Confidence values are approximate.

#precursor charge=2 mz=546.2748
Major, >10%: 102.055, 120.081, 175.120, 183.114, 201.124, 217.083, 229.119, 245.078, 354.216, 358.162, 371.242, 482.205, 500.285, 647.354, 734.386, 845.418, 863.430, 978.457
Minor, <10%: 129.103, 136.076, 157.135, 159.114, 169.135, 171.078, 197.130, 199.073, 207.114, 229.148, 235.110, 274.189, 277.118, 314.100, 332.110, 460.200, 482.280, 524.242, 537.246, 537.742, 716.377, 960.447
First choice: LDESFEPVR
Reliability: 99%
Competing matches: none found
Intensity explained: 90%
Bond coverage: 8 of 8
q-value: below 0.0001
Species: Saccharomyces cerevisiae
Identified fragments:
m/z 102.06: imm(E)
m/z 120.08: imm(F)
m/z 169.14: internal PV-28
m/z 175.12: y_1
m/z 197.13: internal PV
m/z 199.07: internal ES-18
m/z 201.12: a_2
m/z 207.11: internal SF-28
m/z 217.08: internal ES
m/z 229.12: b_2
m/z 235.11: internal SF
m/z 245.08: internal DE
m/z 274.19: y_2
m/z 277.12: internal FE
m/z 314.10: internal DES-18
m/z 332.11: internal DES
m/z 354.22: y_3-17
m/z 358.16: b_3
m/z 371.24: y_3
m/z 482.28: y_4-18
m/z 500.29: y_4
m/z 647.35: y_5
m/z 716.38: y_6-18
m/z 734.39: y_6
m/z 845.42: y_7-18
m/z 863.43: y_7
m/z 960.45: y_8-18
m/z 978.46: y_8

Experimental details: The sample was taken from Saccharomyces cerevisiae. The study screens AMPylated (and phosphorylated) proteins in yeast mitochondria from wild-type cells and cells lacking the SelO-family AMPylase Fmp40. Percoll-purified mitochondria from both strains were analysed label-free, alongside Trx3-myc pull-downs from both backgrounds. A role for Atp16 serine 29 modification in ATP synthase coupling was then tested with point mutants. Sample details: material: mitochondria; genotype: fmp40 deletion; method: Orbitrap Exploris 480, DDA positive mode. Proteins were digested with trypsin. Fragmentation = HCD.